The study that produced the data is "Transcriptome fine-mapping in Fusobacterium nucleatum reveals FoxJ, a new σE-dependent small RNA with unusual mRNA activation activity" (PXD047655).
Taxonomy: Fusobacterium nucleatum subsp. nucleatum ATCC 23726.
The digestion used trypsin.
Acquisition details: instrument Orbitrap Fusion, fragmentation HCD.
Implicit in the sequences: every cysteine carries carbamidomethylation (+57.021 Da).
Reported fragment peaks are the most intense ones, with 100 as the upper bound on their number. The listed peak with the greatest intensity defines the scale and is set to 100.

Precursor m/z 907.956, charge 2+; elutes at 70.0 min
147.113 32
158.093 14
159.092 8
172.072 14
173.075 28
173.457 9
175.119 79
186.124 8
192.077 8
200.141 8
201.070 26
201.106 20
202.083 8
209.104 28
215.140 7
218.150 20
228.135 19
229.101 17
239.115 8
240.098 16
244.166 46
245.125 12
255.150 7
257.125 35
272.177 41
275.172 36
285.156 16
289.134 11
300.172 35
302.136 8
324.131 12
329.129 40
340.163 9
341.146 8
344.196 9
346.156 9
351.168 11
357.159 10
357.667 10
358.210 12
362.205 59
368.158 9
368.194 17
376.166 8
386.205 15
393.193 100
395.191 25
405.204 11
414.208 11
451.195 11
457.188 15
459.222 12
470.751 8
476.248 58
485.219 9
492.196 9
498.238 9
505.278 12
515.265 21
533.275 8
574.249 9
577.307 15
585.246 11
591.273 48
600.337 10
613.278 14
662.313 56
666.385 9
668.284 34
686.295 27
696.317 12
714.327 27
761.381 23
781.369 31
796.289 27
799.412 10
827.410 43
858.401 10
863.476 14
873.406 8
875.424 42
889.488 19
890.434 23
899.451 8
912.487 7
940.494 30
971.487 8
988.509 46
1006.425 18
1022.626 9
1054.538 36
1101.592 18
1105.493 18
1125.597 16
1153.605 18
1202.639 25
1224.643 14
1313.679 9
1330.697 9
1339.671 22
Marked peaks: nothing assigned
Candidate sequences: no peptide assigned